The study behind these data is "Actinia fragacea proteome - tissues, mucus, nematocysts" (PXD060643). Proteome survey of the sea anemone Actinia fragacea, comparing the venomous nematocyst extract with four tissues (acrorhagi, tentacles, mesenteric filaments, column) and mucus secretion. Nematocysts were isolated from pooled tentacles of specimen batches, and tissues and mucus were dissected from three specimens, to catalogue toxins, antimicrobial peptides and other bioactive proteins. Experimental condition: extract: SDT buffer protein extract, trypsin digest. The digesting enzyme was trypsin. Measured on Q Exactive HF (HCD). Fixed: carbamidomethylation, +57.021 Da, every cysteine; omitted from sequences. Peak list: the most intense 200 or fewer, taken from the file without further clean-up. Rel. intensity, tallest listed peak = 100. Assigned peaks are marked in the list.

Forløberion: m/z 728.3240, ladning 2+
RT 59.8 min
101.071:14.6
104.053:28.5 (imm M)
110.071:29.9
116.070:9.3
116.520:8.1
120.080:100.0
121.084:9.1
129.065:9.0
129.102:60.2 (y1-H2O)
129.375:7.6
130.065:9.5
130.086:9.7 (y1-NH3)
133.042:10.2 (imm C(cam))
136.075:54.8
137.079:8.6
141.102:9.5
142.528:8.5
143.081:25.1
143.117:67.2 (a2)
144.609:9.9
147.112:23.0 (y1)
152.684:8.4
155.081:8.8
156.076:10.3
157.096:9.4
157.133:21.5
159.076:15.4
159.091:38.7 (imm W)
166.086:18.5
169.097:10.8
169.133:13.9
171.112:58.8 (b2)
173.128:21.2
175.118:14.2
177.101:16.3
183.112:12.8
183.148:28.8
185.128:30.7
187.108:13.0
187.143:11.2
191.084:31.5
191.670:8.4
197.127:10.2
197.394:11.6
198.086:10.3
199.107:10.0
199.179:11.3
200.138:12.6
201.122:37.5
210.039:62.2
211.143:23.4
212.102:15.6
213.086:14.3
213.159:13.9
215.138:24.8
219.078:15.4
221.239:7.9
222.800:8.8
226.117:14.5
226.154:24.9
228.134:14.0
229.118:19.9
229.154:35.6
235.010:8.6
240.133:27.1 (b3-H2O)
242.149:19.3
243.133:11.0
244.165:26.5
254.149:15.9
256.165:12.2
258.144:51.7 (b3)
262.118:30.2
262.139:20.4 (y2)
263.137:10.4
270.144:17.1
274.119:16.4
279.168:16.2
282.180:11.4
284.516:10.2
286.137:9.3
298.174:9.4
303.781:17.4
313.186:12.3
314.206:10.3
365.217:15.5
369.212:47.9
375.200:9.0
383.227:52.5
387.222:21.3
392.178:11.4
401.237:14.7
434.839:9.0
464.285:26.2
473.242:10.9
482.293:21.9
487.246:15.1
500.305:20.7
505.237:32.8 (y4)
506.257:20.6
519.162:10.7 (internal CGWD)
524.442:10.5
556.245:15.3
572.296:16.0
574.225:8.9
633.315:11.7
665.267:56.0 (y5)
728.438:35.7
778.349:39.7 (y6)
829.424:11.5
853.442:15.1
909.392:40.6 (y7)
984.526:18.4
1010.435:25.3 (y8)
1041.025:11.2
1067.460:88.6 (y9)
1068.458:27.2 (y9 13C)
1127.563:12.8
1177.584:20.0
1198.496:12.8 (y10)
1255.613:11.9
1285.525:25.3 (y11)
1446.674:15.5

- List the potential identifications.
  GLSMGTMICGWDK [0.99]

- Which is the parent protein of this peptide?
  Proteasome subunit beta (LOC116296427, A0A6P8HV76, Actinia tenebrosa), residues 168 to 180.

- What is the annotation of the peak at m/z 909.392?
  m/z 909.392 is due to y7, that is, the last 7 residues (MICGWDK), charge 1+.